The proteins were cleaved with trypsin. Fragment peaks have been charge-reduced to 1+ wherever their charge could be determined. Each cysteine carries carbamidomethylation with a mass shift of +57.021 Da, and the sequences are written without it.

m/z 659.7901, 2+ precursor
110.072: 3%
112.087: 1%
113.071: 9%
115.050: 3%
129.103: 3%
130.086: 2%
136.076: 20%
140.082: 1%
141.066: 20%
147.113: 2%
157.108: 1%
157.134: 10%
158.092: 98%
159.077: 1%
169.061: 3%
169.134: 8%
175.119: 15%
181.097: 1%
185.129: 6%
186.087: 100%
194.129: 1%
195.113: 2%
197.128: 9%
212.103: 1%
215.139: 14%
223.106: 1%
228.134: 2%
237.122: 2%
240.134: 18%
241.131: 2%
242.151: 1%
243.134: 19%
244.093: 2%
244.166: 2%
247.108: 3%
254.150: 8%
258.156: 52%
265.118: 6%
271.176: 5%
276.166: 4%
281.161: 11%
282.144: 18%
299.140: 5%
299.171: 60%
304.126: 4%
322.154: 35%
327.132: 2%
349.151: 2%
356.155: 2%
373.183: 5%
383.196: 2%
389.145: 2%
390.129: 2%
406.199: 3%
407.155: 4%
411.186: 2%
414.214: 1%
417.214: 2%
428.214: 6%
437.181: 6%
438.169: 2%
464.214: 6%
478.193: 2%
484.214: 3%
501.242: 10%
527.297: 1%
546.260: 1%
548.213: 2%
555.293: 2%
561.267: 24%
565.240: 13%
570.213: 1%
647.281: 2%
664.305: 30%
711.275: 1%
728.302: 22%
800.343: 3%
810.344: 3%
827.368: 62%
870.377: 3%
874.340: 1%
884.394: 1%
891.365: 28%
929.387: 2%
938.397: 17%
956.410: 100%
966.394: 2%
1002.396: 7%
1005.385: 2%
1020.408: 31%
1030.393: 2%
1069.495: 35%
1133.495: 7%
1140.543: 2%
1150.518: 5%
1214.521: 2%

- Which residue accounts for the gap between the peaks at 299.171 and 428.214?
  Measured gap 129.043 versus residue mass 129.043: a match to glutamate (E).

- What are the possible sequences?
  NAIEYYQDM[+15.9949]R - 99%

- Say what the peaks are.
  - y(7)-CH4SO, 956.410
- b(2), 186.087
- a(2), 158.092
- y(6)-CH4SO, 827.368
- b(3), 299.171
- y(2)-CH4SO, 258.156
- y(2), 322.154
- y(8)-CH4SO, 1069.495
- y(7), 1020.408
- y(5)-CH4SO, 664.305
- y(6), 891.365
- y(5), 728.302
- Imm-Y, 136.076
- internal IE, 243.134
- b(3)-NH3, 282.144
- y(1), 175.119
- internal IE-CO, 215.139
- y(4), 565.240
- b(3)-H2O, 281.161
- internal AI-CO, 157.134
- y(4)-CH4SO, 501.242
- y(8), 1133.495
- y(7)-H2O, 1002.396
- internal AI, 185.129
- b(4), 428.214
- y(3), 437.181
- y(3)-CH4SO, 373.183
- a(3), 271.176
- internal YY-CO, 299.140
- internal YQD, 407.155
- b(2)-NH3, 169.061
- internal IEY, 406.199
- internal YY, 327.132
- b(4)-NH3, 411.186
- internal QD, 244.093
- y(4)-NH3, 548.213
- Imm-R-NH3, 112.087
- y(5)-NH3, 711.275
- y(6)-NH3, 874.340
- y(1)-H2O, 157.108

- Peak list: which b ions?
  b2, b3 and b4.